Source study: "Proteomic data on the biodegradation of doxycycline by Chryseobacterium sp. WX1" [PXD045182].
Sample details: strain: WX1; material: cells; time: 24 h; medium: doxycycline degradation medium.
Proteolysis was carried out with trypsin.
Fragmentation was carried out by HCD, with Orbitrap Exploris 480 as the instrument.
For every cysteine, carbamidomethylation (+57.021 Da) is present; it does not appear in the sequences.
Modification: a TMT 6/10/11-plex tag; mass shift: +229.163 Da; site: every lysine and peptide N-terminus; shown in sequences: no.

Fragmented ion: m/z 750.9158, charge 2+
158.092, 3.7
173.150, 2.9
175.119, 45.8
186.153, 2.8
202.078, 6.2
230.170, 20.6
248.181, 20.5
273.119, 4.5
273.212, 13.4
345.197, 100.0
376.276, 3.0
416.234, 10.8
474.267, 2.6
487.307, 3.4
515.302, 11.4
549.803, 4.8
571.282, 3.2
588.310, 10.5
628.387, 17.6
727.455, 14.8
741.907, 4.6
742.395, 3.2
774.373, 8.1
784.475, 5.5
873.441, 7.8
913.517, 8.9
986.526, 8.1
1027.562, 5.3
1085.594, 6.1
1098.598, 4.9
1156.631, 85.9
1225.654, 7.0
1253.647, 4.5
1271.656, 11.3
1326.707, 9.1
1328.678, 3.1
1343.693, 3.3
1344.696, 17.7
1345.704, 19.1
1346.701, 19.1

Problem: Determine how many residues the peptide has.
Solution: A total of 12 residues.

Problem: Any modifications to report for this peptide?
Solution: Yes, report deamidation on N1.

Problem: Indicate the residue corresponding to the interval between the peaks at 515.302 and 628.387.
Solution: The gap amounts to 113.085; the matching residue is leucine or isoleucine (L/I) at residue mass 113.084.

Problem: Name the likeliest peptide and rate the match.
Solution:
  N[Deamidated]AVLVGENALDR (99%)

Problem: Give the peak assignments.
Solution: b1 at 345.20, y11 at 1156.63, y1 at 175.12, whole tag at 230.17, b4 at 628.39, b5 at 727.46, b3 at 515.30, b2 at 416.23, y5 at 588.31, b11 at 1326.71, b7 at 913.52, y9 at 986.53, y7 at 774.37, y8 at 873.44, y10 at 1085.59, b6 at 784.48, b8 at 1027.56, b9 at 1098.60, precursor-H2O^2+ at 741.91, y2-NH3 at 273.12, y1-NH3 at 158.09, a3 at 487.31, precursor-NH3^2+ at 742.40, y5-NH3 at 571.28, y4 at 474.27

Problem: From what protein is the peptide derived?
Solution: 4-hydroxyproline epimerase (EG352_03670, A0AAD0YRH1, Chryseobacterium indologenes), residues 238 to 249 (not unique: other genes encoding it, 1).

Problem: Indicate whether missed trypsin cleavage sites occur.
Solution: Count: 0.

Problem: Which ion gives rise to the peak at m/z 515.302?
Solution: The annotation at m/z 515.302 is b3, which stands for the first 3 residues (NAV), charge 1+.